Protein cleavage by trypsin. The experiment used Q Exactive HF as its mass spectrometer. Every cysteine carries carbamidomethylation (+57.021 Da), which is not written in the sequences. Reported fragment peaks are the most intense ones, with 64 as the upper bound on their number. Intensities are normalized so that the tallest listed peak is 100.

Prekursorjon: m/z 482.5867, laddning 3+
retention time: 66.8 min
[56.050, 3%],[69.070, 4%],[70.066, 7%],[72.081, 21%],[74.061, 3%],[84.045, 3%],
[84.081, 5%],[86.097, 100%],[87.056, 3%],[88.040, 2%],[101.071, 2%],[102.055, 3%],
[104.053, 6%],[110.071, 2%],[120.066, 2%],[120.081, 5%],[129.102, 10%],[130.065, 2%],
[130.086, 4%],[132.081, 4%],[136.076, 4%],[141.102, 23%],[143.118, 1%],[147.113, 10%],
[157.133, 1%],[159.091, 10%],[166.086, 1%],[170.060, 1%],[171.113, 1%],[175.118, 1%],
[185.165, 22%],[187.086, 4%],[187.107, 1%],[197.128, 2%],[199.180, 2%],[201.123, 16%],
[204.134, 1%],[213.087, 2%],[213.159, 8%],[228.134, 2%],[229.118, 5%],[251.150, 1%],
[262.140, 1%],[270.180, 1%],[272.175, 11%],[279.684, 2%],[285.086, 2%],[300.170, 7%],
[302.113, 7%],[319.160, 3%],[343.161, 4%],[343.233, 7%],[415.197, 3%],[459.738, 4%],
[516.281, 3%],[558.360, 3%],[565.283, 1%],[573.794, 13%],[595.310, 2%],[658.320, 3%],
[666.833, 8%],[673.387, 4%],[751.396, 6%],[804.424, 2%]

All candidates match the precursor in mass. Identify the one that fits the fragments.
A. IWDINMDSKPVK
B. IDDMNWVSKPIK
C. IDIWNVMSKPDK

A
Matching the b and y ions to the spectrum gives 13 for A, 4 for B and 7 for C.

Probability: 99%
Peak assignments: imm P (70.066), imm V (72.081), y(1)++ (74.061), imm K-NH3 (84.081), imm L/I (86.097), imm N (87.056), imm D (88.040), imm M (104.053), y(1)-H2O (129.102), y(1)-NH3 (130.086), y(1) (147.113), imm W (159.091), int. PV (197.128), int. DI-CO (201.123), int. IN (228.134), int. DI (229.118), a(2) (272.175), y(5)++ (279.684), b(2) (300.170), int. WD (302.113), int. DIN (343.161), y(3) (343.233), b(3) (415.197), y(8)++ (459.738), y(9)++ (516.281), y(5) (558.360), y(10)-NH3++ (565.283), y(10)++ (573.794), y(11)-NH3++ (658.320), y(11)++ (666.833), y(6) (673.387), y(7) (804.424)